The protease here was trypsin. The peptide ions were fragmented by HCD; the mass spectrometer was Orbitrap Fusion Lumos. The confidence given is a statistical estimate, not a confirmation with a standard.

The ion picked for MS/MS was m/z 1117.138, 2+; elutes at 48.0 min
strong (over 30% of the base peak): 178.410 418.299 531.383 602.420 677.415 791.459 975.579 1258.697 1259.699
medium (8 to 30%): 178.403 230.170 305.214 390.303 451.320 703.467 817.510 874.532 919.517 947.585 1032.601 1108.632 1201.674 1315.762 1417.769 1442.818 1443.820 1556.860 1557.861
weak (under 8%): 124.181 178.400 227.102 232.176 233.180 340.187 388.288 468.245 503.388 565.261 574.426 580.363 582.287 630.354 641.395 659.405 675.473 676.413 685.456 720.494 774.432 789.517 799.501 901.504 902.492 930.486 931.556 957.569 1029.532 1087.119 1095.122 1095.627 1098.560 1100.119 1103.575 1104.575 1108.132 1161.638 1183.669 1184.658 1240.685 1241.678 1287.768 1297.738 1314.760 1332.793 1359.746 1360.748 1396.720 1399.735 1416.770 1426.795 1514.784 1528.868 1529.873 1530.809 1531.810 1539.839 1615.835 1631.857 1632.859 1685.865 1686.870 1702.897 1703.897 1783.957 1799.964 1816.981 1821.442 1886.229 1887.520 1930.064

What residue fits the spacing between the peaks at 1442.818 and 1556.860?
The two peaks differ by 114.042; this matches asparagine (N), residue mass 114.043.

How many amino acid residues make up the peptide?
Peptide length = 15 residues.

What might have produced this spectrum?
[TMTpro]-LIATNGTPELQNPEK[TMTpro] (99%)

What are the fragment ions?
227.102 = PE internal | 305.214 = tag ion | 340.187 = PEL internal | 390.303 = a1 | 418.299 = b1 | 451.320 = y1 | 468.245 = PELQ internal | 503.388 = a2 | 531.383 = b2 | 574.426 = a3 | 580.363 = y2 | 582.287 = PELQN internal | 602.420 = b3 | 659.405 = y3-H2O | 675.473 = a4 | 677.415 = y3 | 685.456 = b4-H2O | 703.467 = b4 | 774.432 = y4-NH3 | 789.517 = a5 | 791.459 = y4 | 799.501 = b5-H2O | 817.510 = b5 | 874.532 = b6 | 901.504 = y5-H2O | 902.492 = y5-NH3 | 919.517 = y5 | 947.585 = a7 | 957.569 = b7-H2O | 975.579 = b7 | 1032.601 = y6 | 1108.132 = precursor-H2O(2+) | 1108.632 = precursor-NH3(2+) | 1161.638 = y7 | 1183.669 = b9-H2O | 1184.658 = b9-NH3 | 1201.674 = b9 | 1240.685 = y8-H2O | 1241.678 = y8-NH3 | 1258.697 = y8 | 1259.699 = y8+i | 1297.738 = b10-NH3 | 1314.760 = b10 | 1315.762 = b10+i | 1359.746 = y9 | 1399.735 = y10-NH3 | 1416.770 = y10 | 1417.769 = y10+i | 1442.818 = b11 | 1443.820 = b11+i | 1528.868 = a12 | 1529.873 = a12+i | 1530.809 = y11 | 1539.839 = b12-NH3 | 1556.860 = b12 | 1557.861 = b12+i | 1631.857 = y12 | 1632.859 = y12+i | 1685.865 = y13-NH3 | 1686.870 = y13-NH3+i | 1702.897 = y13 | 1703.897 = y13+i

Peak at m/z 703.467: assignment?
m/z 703.467 corresponds to b4, i.e. the first 4 residues (LIAT), charge 1+.

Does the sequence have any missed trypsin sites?
No site was missed.

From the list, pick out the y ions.
y1, y2, y3, y4, y5, y6, y7, y8, y9, y10, y11, y12 and y13.